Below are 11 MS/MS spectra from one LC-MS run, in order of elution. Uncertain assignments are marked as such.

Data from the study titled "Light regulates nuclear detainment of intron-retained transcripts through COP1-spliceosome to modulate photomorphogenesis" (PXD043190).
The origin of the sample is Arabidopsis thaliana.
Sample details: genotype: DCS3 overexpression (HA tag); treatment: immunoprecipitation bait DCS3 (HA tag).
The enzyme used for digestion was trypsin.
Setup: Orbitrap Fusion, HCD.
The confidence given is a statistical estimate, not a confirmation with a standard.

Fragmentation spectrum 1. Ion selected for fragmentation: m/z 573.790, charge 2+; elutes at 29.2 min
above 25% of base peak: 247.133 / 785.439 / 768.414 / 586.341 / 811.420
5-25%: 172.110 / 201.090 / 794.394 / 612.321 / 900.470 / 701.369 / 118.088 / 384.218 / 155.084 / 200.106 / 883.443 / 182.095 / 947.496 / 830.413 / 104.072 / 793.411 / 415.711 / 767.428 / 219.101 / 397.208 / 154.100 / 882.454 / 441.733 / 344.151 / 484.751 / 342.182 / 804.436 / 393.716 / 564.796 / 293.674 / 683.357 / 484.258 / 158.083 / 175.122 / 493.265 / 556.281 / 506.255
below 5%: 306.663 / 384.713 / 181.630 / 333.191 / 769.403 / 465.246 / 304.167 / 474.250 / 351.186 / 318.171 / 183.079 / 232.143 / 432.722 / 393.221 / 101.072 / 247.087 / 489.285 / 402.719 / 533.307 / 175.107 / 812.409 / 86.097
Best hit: unknown

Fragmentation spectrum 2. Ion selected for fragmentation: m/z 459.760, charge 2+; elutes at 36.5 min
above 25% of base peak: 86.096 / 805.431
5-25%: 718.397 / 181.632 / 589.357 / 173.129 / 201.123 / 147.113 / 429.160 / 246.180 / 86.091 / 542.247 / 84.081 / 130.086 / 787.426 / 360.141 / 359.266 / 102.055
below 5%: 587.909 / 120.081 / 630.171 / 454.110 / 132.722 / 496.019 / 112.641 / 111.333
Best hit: LSEETLVK
Probability: 0.99
Calculated mass: 917.5070 Da
Interpreted peaks: imm. K-NH3 = 84.081; imm. L/I = 86.096; imm. E = 102.055; y1-NH3 = 130.086; y1 = 147.113; a2 = 173.129; b2 = 201.123; y2 = 246.180; y3 = 359.266; int. EET = 360.141; b5-H2O = 542.247; y5 = 589.357; y6 = 718.397; y7-H2O = 787.426; y7 = 805.431

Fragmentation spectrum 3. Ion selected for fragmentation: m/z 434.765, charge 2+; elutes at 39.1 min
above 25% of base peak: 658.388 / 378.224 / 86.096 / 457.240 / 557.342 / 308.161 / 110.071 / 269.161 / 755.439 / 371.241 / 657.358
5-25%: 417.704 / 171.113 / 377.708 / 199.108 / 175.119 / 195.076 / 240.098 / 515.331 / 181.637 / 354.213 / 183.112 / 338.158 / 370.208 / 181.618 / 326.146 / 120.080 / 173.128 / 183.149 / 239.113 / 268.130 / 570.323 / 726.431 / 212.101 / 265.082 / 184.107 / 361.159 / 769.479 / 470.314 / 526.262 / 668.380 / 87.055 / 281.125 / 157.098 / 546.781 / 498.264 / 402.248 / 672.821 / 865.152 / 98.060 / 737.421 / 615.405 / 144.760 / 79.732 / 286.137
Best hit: IPTSVPVR
Probability: 0.98
Calculated mass: 867.5178 Da
Interpreted peaks: imm. L/I = 86.096; y1 = 175.119; a2 = 183.149; int. PTS-H2O = 268.130; int. PTS = 286.137; y3-NH3 = 354.213; y3 = 371.241; y7^2 = 378.224; y4 = 470.314; y5 = 557.342; y6 = 658.388; y7-H2O = 737.421; y7 = 755.439

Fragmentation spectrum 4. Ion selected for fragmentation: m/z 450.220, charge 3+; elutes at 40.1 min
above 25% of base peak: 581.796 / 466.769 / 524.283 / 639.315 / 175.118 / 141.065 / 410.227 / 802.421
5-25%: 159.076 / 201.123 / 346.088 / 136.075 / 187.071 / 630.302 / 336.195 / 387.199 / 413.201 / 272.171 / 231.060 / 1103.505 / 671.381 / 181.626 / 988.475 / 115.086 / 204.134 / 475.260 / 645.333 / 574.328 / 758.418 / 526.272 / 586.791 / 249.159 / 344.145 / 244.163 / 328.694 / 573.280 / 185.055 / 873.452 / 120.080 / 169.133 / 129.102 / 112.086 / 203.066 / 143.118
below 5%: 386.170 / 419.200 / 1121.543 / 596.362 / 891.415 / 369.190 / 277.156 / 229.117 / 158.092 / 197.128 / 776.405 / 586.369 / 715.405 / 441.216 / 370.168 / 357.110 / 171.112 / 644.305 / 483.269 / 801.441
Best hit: ADDDIYLRPDR
Probability: 0.99
Calculated mass: 1347.6419 Da
Interpreted peaks: imm. R-NH3 = 112.086; imm. Y = 136.075; y1-NH3 = 158.092; a2 = 159.076; y1 = 175.118; b2 = 187.071; int. DI-CO = 201.123; int. DD-CO = 203.066; int. DI = 229.117; int. DD = 231.060; int. IY-CO = 249.159; int. IY = 277.156; y5^2 = 328.694; int. DDI = 344.145; int. DDD = 346.088; y3-H2O = 369.190; y3-NH3 = 370.168; y3 = 387.199; y6^2 = 410.227; y7^2 = 466.769; y8^2 = 524.283; y4-NH3 = 526.272; y9-NH3^2 = 573.280; y9^2 = 581.796; y10-H2O^2 = 630.302; y10^2 = 639.315; y6-H2O = 801.441; y6-NH3 = 802.421

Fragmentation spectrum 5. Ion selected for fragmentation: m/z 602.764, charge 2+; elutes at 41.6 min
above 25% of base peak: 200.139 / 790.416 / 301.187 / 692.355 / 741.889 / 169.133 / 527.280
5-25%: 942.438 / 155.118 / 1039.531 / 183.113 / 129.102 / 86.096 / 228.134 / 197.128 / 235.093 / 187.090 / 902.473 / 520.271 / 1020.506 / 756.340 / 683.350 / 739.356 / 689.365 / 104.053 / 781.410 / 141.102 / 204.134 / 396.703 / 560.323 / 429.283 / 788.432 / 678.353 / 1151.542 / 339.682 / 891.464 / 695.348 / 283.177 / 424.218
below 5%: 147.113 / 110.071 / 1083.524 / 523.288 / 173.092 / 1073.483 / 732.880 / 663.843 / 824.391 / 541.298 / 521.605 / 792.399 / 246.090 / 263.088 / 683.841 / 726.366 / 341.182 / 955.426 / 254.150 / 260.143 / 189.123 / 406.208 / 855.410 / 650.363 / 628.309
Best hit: MMSVSTYEEK
Probability: 0.90
Calculated mass: 1203.5152 Da
Interpreted peaks: imm. M = 104.053; y1-H2O = 129.102; y1 = 147.113; a2 = 235.093; b2 = 263.088; y6 = 756.340; y7 = 855.410; y8 = 942.438; y9 = 1073.483

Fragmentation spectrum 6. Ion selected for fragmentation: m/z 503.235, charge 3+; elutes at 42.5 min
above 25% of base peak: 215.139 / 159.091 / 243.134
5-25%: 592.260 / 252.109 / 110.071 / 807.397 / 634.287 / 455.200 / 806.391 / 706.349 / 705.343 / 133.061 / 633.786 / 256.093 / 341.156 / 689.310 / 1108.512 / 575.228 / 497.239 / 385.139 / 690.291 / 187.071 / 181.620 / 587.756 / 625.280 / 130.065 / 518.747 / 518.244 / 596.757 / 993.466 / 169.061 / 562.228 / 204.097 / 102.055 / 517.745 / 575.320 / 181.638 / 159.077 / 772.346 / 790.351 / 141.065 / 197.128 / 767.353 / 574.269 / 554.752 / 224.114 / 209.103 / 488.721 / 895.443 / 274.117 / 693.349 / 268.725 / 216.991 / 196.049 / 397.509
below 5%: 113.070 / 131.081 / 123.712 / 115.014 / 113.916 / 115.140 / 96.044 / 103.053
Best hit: unassigned

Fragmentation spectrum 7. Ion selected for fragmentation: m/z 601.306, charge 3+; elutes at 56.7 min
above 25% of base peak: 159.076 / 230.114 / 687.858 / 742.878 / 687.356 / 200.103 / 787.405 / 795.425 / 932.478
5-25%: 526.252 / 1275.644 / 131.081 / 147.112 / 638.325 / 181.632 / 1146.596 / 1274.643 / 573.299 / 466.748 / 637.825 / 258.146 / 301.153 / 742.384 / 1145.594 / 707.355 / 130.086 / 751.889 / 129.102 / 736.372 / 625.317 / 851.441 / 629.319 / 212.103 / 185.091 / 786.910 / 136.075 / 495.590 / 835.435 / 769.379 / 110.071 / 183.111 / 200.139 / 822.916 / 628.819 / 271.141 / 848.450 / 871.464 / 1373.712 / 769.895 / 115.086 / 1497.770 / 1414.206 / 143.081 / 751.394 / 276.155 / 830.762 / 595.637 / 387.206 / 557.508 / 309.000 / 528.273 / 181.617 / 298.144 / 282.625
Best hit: TGAAQVEGGVHGLVSYEK
Probability: 0.99
Calculated mass: 1800.9006 Da
Interpreted peaks: imm. H = 110.071; int. AA-CO = 115.086; y1-H2O = 129.102; y1-NH3 = 130.086; a2 = 131.081; imm. Y = 136.075; int. AA = 143.081; y1 = 147.112; b2 = 159.076; int. AQ = 200.103; b3-H2O = 212.103; b3 = 230.114; y2-H2O = 258.146; int. AAQ = 271.141; y2 = 276.155; b4 = 301.153; y8^2 = 466.748; y4 = 526.252; b6 = 528.273; y11^2 = 573.299; precursor-NH3^3 = 595.637; y5 = 625.317; y12-H2O^2 = 628.819; y12-NH3^2 = 629.319; y12^2 = 637.825; y12^2 iso1 = 638.325; y13^2 = 687.356; y13^2 iso1 = 687.858; y14-H2O^2 = 742.384; y14-NH3^2 = 742.878; y14^2 = 751.394; y15^2 = 786.910; y7 = 795.425; y8 = 932.478; y11 = 1145.594; y11 iso1 = 1146.596; y12 = 1274.643; y12 iso1 = 1275.644; y13 = 1373.712

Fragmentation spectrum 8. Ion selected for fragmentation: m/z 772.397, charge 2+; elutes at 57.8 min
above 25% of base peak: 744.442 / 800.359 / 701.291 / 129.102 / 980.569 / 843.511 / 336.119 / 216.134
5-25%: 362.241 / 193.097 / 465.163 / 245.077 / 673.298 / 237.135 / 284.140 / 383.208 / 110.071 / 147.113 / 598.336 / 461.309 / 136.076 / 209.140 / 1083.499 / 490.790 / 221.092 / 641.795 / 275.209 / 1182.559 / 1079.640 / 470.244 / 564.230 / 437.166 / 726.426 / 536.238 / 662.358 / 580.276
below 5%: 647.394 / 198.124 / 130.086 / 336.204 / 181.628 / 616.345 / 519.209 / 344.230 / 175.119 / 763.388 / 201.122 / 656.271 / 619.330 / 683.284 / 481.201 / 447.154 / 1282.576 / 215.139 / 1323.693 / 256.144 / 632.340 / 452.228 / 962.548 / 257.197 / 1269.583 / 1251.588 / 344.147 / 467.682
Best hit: GYDEVHVPWVSKK
Probability: 0.99
Calculated mass: 1542.7831 Da
Interpreted peaks: imm. H = 110.071; y1-H2O = 129.102; y1-NH3 = 130.086; imm. Y = 136.076; y1 = 147.113; a2 = 193.097; int. SK-H2O = 198.124; int. VH-CO = 209.140; int. SK = 216.134; b2 = 221.092; int. VH = 237.135; int. DE = 245.077; int. PW-CO = 256.144; y2-H2O = 257.197; y2 = 275.209; int. PW = 284.140; b3 = 336.119; int. VHV = 336.204; int. DEV = 344.147; y3-H2O = 344.230; y3 = 362.241; int. VPW = 383.208; a4 = 437.166; b4-H2O = 447.154; y4 = 461.309; b4 = 465.163; int. PWVS = 470.244; int. DEVH = 481.201; y8^2 = 490.790; a5 = 536.238; b5 = 564.230; int. PWVSK = 598.336; y5 = 647.394; y11^2 = 662.358; a6 = 673.298; b6-H2O = 683.284; b6 = 701.291; y6-H2O = 726.426; y6 = 744.442; precursor-H2O^2 = 763.388; b7 = 800.359; y7 = 843.511; y8 = 980.569; y9 = 1079.640; b9 = 1083.499; b10 = 1182.559; b11-H2O = 1251.588; b11 = 1269.583

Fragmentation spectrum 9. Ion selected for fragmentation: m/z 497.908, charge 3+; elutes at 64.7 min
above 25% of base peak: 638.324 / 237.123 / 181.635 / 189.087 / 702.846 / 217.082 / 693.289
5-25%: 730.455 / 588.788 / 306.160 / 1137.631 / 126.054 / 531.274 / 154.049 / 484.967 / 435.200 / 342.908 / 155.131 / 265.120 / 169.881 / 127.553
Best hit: SEVDRLVEEEMR
Probability: 0.99
Calculated mass: 1490.7035 Da
Interpreted peaks: a2 = 189.087; b2 = 217.082; y2 = 306.160; y3 = 435.200; y8^2 = 531.274; y9^2 = 588.788; y10^2 = 638.324; y5 = 693.289; y11^2 = 702.846

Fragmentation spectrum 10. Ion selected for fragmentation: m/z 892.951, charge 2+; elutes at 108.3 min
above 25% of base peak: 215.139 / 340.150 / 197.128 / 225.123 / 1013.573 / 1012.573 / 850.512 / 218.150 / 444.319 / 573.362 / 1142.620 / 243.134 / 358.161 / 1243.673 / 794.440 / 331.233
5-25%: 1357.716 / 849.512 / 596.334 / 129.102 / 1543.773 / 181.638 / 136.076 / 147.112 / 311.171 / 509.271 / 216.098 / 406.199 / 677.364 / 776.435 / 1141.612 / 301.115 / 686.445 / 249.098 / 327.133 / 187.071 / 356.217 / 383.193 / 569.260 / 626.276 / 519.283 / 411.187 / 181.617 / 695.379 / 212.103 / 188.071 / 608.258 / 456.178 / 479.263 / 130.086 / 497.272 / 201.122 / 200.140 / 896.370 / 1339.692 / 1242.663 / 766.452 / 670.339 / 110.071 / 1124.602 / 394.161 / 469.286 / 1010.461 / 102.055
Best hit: ELDANTEYYIELLAK
Probability: 0.99
Calculated mass: 1783.8880 Da
Interpreted peaks: a1 = 102.055; y1-H2O = 129.102; y1-NH3 = 130.086; imm. Y = 136.076; y1 = 147.112; int. DA = 187.071; y2-H2O = 200.140; y2-NH3 = 201.122; a2 = 215.139; int. NT = 216.098; y2 = 218.150; b2-H2O = 225.123; b2 = 243.134; int. DAN = 301.115; int. YY = 327.133; y3 = 331.233; b3-H2O = 340.150; int. IEL = 356.217; b3 = 358.161; int. TEY = 394.161; int. YIE = 406.199; b4-H2O = 411.187; y4 = 444.319; int. EYY = 456.178; int. YIEL = 519.283; int. EYYI = 569.260; y5 = 573.362; b6-H2O = 626.276; y11-NH3^2 = 670.339; y6 = 686.445; y7 = 849.512; y8 = 1012.573; y8 iso1 = 1013.573; y9 = 1141.612; y10 = 1242.663

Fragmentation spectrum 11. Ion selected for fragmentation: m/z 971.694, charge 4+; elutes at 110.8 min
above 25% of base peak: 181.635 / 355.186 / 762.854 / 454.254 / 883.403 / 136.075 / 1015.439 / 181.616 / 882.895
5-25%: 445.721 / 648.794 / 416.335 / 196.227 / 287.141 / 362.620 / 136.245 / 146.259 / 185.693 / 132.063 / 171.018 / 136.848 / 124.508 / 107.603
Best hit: none found